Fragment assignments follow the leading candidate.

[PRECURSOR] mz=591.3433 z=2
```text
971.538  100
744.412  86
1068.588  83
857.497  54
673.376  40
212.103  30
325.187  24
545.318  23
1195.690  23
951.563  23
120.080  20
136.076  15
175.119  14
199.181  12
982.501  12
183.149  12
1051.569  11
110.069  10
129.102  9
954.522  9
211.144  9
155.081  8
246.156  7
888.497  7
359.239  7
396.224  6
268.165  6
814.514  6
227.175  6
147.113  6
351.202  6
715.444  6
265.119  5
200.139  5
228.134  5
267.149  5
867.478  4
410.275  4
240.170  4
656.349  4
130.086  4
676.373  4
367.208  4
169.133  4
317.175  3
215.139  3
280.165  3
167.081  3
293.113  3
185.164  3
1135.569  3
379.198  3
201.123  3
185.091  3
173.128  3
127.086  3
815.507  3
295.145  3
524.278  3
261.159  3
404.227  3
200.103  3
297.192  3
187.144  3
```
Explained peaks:
175.119: y1
246.156: y2
359.239: y3
545.318: y4
673.376: y5
744.412: y6
857.497: y7
971.538: y8
1068.588: y9
211.144: b2
325.187: b3
656.349: y5-NH3
1051.569: y9-NH3
183.149: a2
297.192: a3
200.103: internal AQ
200.139: internal NL-CO
212.103: internal PN
228.134: internal NL
396.224: internal PNLA
524.278: internal PNLAQ
Potential peptides:
1. LPNLAQWLAR - 0.99
Formula: C55H88N16O13
Mass error: +0.3 ppm
Matched intensity: 66%
Backbone bonds with an ion: 9 of 9
From protein: Glutathione transferase (g.38216, A0A1B6FDS3)
Protein positions: 239-248
Neutral mass: 1180.672 Da

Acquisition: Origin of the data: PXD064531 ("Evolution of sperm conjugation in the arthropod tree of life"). Experimental condition: organism: Cuerna striata; material: spermatostyles (pooled from several males); extract: SDS-PAGE gel slice, in-gel tryptic digest; fraction: gel slice 4. Protein digestion was performed with trypsin. The peptides were measured on Orbitrap Fusion Lumos.